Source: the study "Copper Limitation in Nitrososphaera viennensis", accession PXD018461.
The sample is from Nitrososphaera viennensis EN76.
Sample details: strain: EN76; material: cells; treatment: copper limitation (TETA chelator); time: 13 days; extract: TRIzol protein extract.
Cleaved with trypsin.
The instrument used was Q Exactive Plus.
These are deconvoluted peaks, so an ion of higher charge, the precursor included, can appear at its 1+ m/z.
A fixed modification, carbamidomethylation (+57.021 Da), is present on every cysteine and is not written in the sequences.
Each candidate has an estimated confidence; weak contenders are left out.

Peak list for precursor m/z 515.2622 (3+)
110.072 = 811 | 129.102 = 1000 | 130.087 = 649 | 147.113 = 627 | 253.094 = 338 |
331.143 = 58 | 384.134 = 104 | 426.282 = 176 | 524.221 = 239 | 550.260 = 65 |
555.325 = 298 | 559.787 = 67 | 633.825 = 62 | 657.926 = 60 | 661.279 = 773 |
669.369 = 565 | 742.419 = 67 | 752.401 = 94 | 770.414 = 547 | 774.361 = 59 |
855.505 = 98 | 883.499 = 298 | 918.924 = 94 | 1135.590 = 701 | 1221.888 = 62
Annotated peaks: 110.072 is imm(H) | 129.102 is y1-H2O | 130.087 is y1-NH3 | 147.113 is y1 | 253.094 is int. HD | 331.143 is y5^2 | 384.134 is int. HDM | 426.282 is b4 | 524.221 is y4 | 555.325 is b5 | 559.787 is b10-NH3^2 | 661.279 is y5 | 669.369 is b6 | 742.419 is a7 | 752.401 is b7-H2O | 770.414 is b7 | 774.361 is y6 | 855.505 is a8 | 883.499 is b8 | 1135.590 is b10
Likeliest peptide: GRVIENTLHDMMK (99%)
Monoisotopic mass: 1542.7647 Da; Cleavages seen: 8 of 12; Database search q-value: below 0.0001; Taxon: Nitrososphaera viennensis; Residues whose order the peaks leave open: G1-I4